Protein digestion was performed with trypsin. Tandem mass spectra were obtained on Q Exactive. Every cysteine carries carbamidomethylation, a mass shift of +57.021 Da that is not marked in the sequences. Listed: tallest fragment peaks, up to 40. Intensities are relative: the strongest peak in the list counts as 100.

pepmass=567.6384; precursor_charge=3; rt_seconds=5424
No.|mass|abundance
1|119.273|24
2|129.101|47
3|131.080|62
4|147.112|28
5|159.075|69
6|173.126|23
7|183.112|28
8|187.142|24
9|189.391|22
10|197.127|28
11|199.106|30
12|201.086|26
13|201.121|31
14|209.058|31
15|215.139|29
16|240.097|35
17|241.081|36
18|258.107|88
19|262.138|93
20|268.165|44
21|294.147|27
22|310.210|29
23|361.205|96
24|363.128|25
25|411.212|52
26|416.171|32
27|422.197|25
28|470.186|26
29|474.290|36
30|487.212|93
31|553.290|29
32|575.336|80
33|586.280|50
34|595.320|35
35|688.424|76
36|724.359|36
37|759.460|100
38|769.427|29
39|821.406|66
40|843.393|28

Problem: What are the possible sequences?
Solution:
* SAEQAVQEVALTLVDK - 99%

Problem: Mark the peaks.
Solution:
ion	m/z
y1-18	129.101
a2	131.080
y1	147.112
b2	159.075
int(LT-28)	187.142
int(LT-18)	197.127
int(AE)	201.086
int(LT)	215.139
int(EQ-18)	240.097
int(EQ)	258.107
y2	262.138
y3	361.205
b4	416.171
b5-17	470.186
y4	474.290
b5	487.212
y5	575.336
b6	586.280
y6	688.424
y7	759.460